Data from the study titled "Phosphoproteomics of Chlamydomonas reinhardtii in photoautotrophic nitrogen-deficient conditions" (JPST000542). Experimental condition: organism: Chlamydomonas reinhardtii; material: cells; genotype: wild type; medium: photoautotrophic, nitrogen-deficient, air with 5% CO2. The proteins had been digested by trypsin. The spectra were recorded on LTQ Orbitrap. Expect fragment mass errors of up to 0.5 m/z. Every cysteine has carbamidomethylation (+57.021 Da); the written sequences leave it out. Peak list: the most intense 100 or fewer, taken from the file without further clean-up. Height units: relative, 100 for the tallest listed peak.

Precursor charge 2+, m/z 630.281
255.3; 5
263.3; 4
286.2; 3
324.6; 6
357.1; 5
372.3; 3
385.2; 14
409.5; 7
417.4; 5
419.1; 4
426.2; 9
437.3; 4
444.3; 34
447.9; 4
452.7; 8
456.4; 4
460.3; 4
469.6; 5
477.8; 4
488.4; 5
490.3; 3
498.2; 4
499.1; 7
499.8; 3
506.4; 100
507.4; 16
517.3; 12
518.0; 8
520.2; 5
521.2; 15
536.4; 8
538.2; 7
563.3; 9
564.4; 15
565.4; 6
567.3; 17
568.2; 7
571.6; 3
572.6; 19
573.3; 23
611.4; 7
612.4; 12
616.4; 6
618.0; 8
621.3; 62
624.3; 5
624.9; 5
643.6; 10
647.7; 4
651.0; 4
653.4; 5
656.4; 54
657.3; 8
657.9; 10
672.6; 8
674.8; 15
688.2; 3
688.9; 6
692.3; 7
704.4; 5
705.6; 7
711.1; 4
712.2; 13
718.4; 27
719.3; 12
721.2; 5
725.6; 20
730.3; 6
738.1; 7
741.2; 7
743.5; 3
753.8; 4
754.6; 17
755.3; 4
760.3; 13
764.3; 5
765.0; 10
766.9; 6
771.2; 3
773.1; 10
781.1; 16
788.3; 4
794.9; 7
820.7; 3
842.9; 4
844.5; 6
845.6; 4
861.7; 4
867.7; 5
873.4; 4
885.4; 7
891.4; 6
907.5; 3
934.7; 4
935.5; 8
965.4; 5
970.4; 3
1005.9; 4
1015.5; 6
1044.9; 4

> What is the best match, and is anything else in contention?
- RAFS(+79.97)PDSFPR, high

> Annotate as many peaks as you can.
506.4 y4; 656.4 b6-H3PO4; 444.3 b4-H3PO4; 718.4 y6; 754.6 b6; 507.4 y4+i; 719.3 y6+i; 657.3 b6-H3PO4+i; 885.4 y7; 743.5 b7-H3PO4; 970.4 b8-H2O

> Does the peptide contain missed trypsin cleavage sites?
Count: 1. Location: after R1.

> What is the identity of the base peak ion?
m/z 506.4: y4, the last 4 residues (SFPR), charge 1+.

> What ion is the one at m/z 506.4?
The annotation at m/z 506.4 is y4, which stands for the last 4 residues (SFPR), charge 1+.